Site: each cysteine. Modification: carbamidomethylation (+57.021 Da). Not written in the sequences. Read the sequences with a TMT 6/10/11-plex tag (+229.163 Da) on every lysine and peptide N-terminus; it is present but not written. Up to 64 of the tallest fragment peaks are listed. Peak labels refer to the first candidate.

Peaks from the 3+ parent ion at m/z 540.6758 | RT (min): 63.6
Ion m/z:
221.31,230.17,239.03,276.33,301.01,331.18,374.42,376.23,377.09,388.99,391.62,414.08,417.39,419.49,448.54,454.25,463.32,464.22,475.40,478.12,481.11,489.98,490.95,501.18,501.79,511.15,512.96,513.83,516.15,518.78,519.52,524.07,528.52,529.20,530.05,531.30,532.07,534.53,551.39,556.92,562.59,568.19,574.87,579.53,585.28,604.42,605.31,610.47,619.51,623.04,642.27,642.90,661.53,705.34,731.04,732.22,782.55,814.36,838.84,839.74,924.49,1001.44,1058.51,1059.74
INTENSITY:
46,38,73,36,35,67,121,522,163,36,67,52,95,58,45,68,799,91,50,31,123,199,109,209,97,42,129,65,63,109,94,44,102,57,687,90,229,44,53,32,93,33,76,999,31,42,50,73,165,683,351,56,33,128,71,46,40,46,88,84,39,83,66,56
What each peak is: 579.53 b9++, 463.32 y2, 530.05 b8++, 623.04 b10++, 376.23 y1, 642.27 b4, 489.98 y7++, 619.51 y4, 377.09 y1 iso1, 501.79 b7++, 562.59 y3, 464.22 y2 iso1, 838.84 b6, 1001.44 b7, 782.55 y5
Peptide: SVLIPVYGVSK 0.99
PTMs: only the fixed ones | Share of listed intensity explained: 59% | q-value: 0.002 | Protein's organism: Homo sapiens | Measured neutral mass: 1619.006 Da | Residues whose order the peaks leave open: S1-I4, P5-V6

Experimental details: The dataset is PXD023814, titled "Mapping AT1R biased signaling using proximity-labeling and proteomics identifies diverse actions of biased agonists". The sample material stems from Homo sapiens. The sample: material: cells (streptavidin-enriched proximity-labeled proteins); genotype: doxycycline-inducible AT1R-APEX overexpression; extract: biotin-streptavidin enrichment; method: TMT multiplexed labeling, Orbitrap. Protein digestion was performed with trypsin. The experiment used CID for fragmentation. Fragment masses are of low resolution, good to about 0.5 m/z.